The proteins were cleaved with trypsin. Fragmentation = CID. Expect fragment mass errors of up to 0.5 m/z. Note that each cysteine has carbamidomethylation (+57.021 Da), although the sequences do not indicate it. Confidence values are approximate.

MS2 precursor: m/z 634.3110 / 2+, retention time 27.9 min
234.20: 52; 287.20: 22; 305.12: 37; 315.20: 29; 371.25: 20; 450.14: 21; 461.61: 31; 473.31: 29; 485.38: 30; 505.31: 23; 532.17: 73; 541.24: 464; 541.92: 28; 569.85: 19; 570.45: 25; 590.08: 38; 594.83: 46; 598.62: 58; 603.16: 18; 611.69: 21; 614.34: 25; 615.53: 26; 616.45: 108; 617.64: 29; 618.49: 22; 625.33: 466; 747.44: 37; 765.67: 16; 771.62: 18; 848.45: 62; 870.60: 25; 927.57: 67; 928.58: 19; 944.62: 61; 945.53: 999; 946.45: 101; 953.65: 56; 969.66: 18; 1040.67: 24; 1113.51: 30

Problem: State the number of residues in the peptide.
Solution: 11 residues.

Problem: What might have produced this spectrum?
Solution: ADK(+8.01)PTDFNSEK(+8.01)
ID confidence: very strong, 99%

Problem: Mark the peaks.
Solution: b3-H2O (305.12), y3 (371.25), y8^2+ (473.31), y4 (485.38), y9^2+ (541.24), y5-H2O (614.34), p-H2O^2+ (625.33), y6 (747.44), y7 (848.45), y8-H2O (927.57), y8 (945.53), y8 13C (946.45), b10 (1113.51)